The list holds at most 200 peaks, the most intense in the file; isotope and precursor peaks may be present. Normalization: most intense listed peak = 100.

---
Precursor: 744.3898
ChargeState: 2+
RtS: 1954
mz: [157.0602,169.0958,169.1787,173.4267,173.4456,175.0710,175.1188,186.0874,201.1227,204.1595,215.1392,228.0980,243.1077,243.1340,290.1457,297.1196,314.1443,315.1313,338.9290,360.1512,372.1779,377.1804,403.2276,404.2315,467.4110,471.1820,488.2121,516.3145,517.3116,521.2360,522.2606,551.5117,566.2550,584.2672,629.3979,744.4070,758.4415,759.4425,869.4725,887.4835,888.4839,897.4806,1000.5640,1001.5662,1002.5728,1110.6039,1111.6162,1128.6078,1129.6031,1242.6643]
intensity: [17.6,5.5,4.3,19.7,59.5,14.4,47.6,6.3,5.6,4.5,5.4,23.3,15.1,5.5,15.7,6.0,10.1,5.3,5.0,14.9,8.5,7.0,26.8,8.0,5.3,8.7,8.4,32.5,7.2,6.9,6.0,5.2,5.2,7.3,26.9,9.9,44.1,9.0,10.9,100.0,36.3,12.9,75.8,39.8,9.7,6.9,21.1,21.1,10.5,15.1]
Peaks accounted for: y7 at 887.4835, y8 at 1000.5640, y1 at 175.1188, y6 at 758.4415, y8 isotope at 1001.5662, y7 isotope at 888.4839, y4 at 516.3145, y5 at 629.3979, y3 at 403.2276, b3-H2O at 228.0980, b2-H2O at 157.0602, y2 at 290.1457, y10 at 1242.6643, internal-NQ at 243.1077, b4 at 360.1512, b2 at 175.0710, y7-H2O at 869.4725, internal-ANQ at 314.1443, y8 2nd isotope at 1002.5728, y6 isotope at 759.4425, b5-NH3 at 471.1820, internal-LEE at 372.1779, b5 at 488.2121, y3 isotope at 404.2315, b6-NH3 at 584.2672, y9-H2O at 1110.6039, internal-AN at 186.0874, internal-LE at 243.1340, internal-LE-CO at 215.1392
Interpretation: SSANQLEEIIIDR (confidence 0.99)
Molecular formula: C62H106N18O24 | Calculated monoisotopic mass: 1486.7627 Da | Share of listed intensity explained: 74% | Cleavages seen: 11 of 12 | Protein: Carbon monoxide dehydrogenase (cooS, Q18CR1)

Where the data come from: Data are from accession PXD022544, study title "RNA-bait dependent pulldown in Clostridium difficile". Source organism: Clostridioides difficile 630. Proteins were proteolysed with trypsin. Spectra were acquired by HCD fragmentation; the instrument was Orbitrap Fusion.